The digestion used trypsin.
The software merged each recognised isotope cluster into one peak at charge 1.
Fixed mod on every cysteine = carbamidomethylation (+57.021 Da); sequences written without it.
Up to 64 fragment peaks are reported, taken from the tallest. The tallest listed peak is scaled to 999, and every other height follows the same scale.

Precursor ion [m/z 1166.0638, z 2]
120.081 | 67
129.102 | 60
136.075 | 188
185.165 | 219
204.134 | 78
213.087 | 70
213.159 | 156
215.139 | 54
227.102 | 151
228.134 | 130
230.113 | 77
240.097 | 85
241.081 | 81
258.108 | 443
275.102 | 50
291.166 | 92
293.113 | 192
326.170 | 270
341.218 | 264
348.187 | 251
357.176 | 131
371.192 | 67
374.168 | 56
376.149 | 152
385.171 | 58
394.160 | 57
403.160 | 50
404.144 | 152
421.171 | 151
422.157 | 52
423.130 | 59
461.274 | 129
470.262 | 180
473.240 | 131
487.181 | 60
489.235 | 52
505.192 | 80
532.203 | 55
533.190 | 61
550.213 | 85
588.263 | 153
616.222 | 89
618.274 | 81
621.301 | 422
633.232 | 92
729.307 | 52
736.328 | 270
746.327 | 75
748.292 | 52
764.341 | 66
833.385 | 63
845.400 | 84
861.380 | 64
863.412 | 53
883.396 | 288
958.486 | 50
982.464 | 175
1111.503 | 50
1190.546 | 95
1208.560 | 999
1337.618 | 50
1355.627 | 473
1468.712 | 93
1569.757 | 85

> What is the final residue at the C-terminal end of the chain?
The residue is lysine (K).

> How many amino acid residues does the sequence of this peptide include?
The peptide is 20 residues long.

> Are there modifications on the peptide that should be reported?
No.

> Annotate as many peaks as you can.
204.13: y2+
291.17: y3+
348.19: y4+
461.27: y5+
621.30: y6+
736.33: y7+
883.40: y8+
982.46: y9+
1111.50: y10+
1208.56: y11+
1355.63: y12+
1468.71: y13+
1569.76: y14+
213.16: b2+
341.22: b3+
470.26: b4+
863.41: b7+
129.10: y1-H2O+
1190.55: y11-H2O+
1337.62: y12-H2O+
845.40: b7-H2O+
958.49: b8-H2O+
185.17: a2+
215.14: internal TL
227.10: internal PE
228.13: internal VQ
230.11: internal QE-CO
240.10: internal QE-H2O
258.11: internal QE
275.10: internal EY-H2O
293.11: internal EY
326.17: internal PEV
357.18: internal VQE
374.17: internal FPE
376.15: internal YET-H2O
394.16: internal YET
403.16: internal QEY-H2O
404.14: internal EYE-H2O
421.17: internal QEY
422.16: internal EYE
423.13: internal FDC
473.24: internal FPEV
550.21: internal QEYE
588.26: internal PEVFD
748.29: internal PEVFDC
120.08: imm. F
136.08: imm. Y

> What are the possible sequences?
- LVQEYETLFPEVFDCLGSGK	99%

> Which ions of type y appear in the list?
y2, y3, y4, y5, y6, y7, y8, y9, y10, y11, y12, y13 and y14.

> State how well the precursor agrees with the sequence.
Theoretical m/z = 1166.0643, thus error = -0.4 ppm.